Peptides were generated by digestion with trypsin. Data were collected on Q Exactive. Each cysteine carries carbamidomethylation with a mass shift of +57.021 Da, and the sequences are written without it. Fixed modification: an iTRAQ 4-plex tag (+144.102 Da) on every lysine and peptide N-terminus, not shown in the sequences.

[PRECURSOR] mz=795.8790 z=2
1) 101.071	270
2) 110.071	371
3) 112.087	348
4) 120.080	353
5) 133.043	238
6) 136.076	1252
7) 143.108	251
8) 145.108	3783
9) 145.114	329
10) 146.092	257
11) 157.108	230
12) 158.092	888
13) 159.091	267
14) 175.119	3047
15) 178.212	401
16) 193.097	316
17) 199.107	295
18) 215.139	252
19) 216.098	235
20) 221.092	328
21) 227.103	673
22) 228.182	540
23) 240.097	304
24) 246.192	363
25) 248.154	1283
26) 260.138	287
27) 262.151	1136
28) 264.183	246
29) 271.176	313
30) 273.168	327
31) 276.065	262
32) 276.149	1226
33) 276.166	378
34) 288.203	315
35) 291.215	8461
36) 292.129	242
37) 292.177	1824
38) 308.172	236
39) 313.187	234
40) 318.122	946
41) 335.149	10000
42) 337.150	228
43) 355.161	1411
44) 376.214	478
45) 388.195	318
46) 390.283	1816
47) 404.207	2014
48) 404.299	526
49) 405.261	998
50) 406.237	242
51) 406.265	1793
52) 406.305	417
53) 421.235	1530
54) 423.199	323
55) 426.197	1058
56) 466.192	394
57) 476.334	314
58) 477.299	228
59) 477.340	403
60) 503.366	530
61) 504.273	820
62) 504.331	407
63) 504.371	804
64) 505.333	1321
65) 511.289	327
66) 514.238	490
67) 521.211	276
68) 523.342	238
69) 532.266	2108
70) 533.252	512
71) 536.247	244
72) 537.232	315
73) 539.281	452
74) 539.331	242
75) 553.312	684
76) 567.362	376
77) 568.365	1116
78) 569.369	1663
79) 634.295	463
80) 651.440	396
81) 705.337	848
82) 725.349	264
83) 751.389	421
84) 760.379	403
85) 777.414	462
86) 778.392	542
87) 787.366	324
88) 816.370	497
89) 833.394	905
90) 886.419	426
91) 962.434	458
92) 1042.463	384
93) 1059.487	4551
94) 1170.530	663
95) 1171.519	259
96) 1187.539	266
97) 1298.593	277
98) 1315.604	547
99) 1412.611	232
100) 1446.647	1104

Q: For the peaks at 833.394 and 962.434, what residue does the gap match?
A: The spacing comes out at 129.040. That corresponds to glutamate (E), residue mass 129.043.

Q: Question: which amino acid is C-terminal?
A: Arginine (R).

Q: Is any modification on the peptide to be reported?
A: No, nothing to report.

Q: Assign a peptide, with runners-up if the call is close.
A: MQQPEQALADCR, 99%

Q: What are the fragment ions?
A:
175.119: y1
335.149: y2
521.211: y4
634.295: y5
705.337: y6
833.394: y7
962.434: y8
1059.487: y9
1187.539: y10
1315.604: y11
276.149: b1
404.207: b2
532.266: b3
886.419: b6
157.108: y1-H2O
158.092: y1-NH3
318.122: y2-NH3
816.370: y7-NH3
1042.463: y9-NH3
248.154: a1
376.214: a2
504.273: a3
787.366: precursor-NH3²⁺
313.187: QAL internal
337.150: QPE-H2O internal
355.161: QPE internal
426.197: PEQA internal
539.281: PEQAL internal
101.071: Imm-Q
112.087: Imm-R-NH3
133.043: Imm-C(cam)
145.108: cleaved tag

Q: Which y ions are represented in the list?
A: y1, y2, y4, y5, y6, y7, y8, y9, y10 and y11.

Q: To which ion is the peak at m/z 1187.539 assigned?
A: At m/z 1187.539 the ion is y10, which denotes the last 10 residues (QPEQALADCR), charge 1+.